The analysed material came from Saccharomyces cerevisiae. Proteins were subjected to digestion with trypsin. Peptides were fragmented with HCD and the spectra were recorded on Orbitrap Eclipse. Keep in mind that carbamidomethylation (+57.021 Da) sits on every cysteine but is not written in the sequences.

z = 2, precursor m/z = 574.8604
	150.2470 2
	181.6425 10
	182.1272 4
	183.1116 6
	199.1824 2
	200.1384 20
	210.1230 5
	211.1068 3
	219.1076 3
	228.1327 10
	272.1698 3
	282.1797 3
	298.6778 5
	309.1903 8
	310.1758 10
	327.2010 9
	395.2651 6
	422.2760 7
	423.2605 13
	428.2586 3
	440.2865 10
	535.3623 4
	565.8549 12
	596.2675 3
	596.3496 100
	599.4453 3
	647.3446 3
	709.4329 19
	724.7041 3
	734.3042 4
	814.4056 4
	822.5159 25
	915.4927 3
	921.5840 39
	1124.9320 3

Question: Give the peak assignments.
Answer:
200.1384,a2
210.1230,b2-H2O
211.1068,b2-NH3
228.1327,b2
272.1698,y2
282.1797,internal IPA
298.6778,y6(2+)
309.1903,b3-H2O
310.1758,b3-NH3
327.2010,b3
395.2651,internal LIPA
422.2760,b4-H2O
423.2605,b4-NH3
428.2586,y4
440.2865,b4
535.3623,b5-H2O
565.8549,precursor-H2O(2+)
596.3496,y6
709.4329,y7
822.5159,y8
921.5840,y9

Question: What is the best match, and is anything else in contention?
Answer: QVVLIPAGVPR
Chance of being right: 99%